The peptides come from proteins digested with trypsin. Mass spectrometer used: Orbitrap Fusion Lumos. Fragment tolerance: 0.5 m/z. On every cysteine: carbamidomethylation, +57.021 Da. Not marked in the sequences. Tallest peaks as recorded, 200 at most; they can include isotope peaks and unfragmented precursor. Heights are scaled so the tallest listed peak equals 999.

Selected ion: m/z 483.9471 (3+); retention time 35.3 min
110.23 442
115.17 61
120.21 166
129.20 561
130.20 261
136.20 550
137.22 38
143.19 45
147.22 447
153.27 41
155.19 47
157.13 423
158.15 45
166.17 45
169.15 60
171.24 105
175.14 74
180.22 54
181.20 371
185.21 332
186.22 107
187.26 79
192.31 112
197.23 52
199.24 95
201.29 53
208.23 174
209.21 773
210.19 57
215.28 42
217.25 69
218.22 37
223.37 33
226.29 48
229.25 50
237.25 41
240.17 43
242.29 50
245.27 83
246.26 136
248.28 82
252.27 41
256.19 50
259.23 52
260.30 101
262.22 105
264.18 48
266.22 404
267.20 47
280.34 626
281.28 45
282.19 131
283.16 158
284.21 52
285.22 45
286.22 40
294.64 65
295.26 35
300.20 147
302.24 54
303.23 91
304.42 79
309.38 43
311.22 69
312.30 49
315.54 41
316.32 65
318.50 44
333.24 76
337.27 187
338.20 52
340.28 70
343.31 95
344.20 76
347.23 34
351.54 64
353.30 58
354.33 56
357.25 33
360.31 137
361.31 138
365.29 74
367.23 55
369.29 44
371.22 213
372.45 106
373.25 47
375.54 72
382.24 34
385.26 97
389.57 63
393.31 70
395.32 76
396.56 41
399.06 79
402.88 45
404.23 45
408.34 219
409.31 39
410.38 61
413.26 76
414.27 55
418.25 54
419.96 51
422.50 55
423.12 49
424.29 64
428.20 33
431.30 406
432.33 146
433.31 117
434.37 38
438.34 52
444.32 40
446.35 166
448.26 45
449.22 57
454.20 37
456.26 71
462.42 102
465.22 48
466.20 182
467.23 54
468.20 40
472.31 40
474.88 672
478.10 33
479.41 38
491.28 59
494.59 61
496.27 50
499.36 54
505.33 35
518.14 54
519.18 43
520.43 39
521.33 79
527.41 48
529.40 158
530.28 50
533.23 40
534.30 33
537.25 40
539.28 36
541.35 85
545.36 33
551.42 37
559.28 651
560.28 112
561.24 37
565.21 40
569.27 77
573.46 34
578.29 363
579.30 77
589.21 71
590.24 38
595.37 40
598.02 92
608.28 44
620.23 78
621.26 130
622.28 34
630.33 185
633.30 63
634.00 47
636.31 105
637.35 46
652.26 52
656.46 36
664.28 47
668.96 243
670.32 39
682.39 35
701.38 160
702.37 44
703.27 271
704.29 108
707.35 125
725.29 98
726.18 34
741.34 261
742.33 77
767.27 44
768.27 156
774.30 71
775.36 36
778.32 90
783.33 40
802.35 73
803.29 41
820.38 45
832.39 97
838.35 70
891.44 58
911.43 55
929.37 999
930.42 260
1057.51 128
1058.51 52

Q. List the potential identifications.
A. IAAHKPMAAPTTLK
Confidence: high, 99%

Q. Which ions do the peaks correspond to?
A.
929.37 → y9
559.28 → y5
280.34 → y5^2+
147.22 → y1
110.23 → immonium H
157.13 → a2
181.20 → y3^2+
185.21 → b2
930.42 → y9 iso1
668.96 → y13^2+
630.33 → y6
446.35 → b9^2+ or y13^3+
701.38 → y7
529.40 → y10^2+
361.31 → y3
1057.51 → y10
560.28 → y5 iso1
462.42 → y4
260.30 → y2
832.39 → y8
598.02 → y11^2+
541.35 → y5-H2O
521.33 → b5
891.44 → b9
1058.51 → y10 iso1
256.19 → b3
820.38 → b8
702.37 → y7 iso1